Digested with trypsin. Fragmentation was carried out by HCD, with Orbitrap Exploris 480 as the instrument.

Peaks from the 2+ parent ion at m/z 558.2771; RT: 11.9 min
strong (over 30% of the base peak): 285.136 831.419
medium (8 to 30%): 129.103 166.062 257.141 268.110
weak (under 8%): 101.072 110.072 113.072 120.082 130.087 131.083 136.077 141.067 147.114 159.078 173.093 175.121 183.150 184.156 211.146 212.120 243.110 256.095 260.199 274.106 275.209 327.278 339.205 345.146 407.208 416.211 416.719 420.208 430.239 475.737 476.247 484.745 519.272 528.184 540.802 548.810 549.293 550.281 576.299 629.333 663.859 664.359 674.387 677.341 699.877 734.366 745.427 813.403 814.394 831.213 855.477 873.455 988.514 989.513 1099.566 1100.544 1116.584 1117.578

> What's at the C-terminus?
R = arginine.

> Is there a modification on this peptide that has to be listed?
None to report.

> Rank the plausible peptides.
FHPGTGVGMGR
Match confidence: 0.99
Alternative assignments: n/a

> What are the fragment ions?
110.072	immonium H
120.082	immonium F
131.083	int. GT-CO
141.067	int. GT-H2O
159.078	int. GT
175.121	y1+
257.141	a2+
285.136	b2+
407.208	y9-H2O++
416.211	y9++
420.208	y4+
475.737	y10-H2O++
484.745	y10++
519.272	y5+
576.299	y6+
677.341	y7+
734.366	y8+
813.403	y9-H2O+
814.394	y9-NH3+
831.419	y9+